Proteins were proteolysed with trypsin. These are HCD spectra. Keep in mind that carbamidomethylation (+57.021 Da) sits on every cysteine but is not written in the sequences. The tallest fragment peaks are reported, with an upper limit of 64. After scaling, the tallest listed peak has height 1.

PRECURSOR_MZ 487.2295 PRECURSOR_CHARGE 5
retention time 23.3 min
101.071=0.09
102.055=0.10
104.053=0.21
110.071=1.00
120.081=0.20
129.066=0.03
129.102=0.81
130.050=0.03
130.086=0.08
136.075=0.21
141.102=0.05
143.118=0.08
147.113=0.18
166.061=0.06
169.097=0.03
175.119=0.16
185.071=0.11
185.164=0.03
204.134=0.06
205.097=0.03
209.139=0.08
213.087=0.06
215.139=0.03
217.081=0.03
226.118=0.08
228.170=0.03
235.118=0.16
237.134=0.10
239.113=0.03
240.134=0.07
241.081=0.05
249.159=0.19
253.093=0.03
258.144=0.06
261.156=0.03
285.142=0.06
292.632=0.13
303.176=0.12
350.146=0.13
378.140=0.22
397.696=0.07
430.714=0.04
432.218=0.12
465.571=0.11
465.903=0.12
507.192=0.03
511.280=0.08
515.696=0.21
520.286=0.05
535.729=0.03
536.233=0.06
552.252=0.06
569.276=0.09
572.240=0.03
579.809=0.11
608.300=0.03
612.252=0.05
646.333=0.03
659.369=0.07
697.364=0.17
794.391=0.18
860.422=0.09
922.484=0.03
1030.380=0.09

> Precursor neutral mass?
Result 2431.111 Da; calc: (m/z − 1.00728) × 5.

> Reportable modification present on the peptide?
Yes. On the peptide: cyclisation to pyroglutamate on the N-terminus.

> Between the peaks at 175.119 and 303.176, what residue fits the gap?
The distance between the peaks is 128.057, which fits the residue mass of glutamine (Q), 128.059.

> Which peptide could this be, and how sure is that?
(pyro)-QEHPHTDSDLMHVKPQHEQR
ID confidence: 99%

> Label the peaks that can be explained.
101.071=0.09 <imm(Q)>
102.055=0.10 <imm(E)>
104.053=0.21 <imm(M)>
110.071=1.00 <imm(H)>
120.081=0.20 <none>
129.066=0.03 <none>
129.102=0.81 <none>
130.050=0.03 <none>
130.086=0.08 <none>
136.075=0.21 <none>
141.102=0.05 <none>
143.118=0.08 <none>
147.113=0.18 <none>
166.061=0.06 <none>
169.097=0.03 <none>
175.119=0.16 <y1>
185.071=0.11 <none>
185.164=0.03 <none>
204.134=0.06 <none>
205.097=0.03 <none>
209.139=0.08 <internal HV-CO>
213.087=0.06 <a2>
215.139=0.03 <none>
217.081=0.03 <internal TD>
226.118=0.08 <internal PQ>
228.170=0.03 <internal VK>
235.118=0.16 <internal HP>
237.134=0.10 <internal HV>
239.113=0.03 <internal HT>
240.134=0.07 <none>
241.081=0.05 <b2>
249.159=0.19 <none>
253.093=0.03 <none>
258.144=0.06 <none>
261.156=0.03 <none>
285.142=0.06 <y4++>
292.632=0.13 <none>
303.176=0.12 <y2>
350.146=0.13 <a3>
378.140=0.22 <b3>
397.696=0.07 <y6++>
430.714=0.04 <none>
432.218=0.12 <y3>
465.571=0.11 <none>
465.903=0.12 <none>
507.192=0.03 <b9-NH3++>
511.280=0.08 <y8++>
515.696=0.21 <b9++>
520.286=0.05 <none>
535.729=0.03 <none>
536.233=0.06 <none>
552.252=0.06 <y4-NH3>
569.276=0.09 <y4>
572.240=0.03 <b10++>
579.809=0.11 <y9++>
608.300=0.03 <none>
612.252=0.05 <b5>
646.333=0.03 <none>
659.369=0.07 <none>
697.364=0.17 <none>
794.391=0.18 <y6>
860.422=0.09 <y14++>
922.484=0.03 <y7>
1030.380=0.09 <b9>

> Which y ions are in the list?
y1, y2, y3, y4, y6, y7, y8, y9 and y14.